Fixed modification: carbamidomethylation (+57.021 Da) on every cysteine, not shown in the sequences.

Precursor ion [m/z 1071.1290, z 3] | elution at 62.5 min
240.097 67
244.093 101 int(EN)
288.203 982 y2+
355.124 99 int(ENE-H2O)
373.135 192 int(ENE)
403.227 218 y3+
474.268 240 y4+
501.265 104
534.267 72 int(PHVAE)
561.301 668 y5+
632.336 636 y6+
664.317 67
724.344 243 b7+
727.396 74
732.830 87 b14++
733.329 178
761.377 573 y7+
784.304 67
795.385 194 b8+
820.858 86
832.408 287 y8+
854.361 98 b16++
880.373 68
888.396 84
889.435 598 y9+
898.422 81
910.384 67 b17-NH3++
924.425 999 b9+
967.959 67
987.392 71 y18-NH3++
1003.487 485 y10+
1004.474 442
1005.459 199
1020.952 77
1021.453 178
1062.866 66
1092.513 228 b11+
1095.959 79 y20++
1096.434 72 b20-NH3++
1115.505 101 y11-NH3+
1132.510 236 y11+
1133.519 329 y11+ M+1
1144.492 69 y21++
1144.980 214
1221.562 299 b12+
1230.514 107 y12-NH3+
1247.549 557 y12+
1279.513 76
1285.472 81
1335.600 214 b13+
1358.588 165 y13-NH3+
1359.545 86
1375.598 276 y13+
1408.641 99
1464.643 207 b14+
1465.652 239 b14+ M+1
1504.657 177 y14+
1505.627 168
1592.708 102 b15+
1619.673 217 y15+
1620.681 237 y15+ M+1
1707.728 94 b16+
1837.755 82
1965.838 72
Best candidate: AMSTPHVAEPAENEQDEQDENGAEASADLR (prob. 0.99)
Molecular formula: C128H199N39O56S; Calculated monoisotopic mass: 3210.3644 Da; Bond coverage: 22 of 29; Species: Homo sapiens

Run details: Sample organism: Homo sapiens. Conditions of this sample: material: peripheral blood mononuclear cell nuclear extract; treatment: none (nuclear proteome); extract: nuclear extract, FASP digest; method: label-free, SAX fractionation; fraction: SAX pH 3. Fragmentation was carried out by HCD.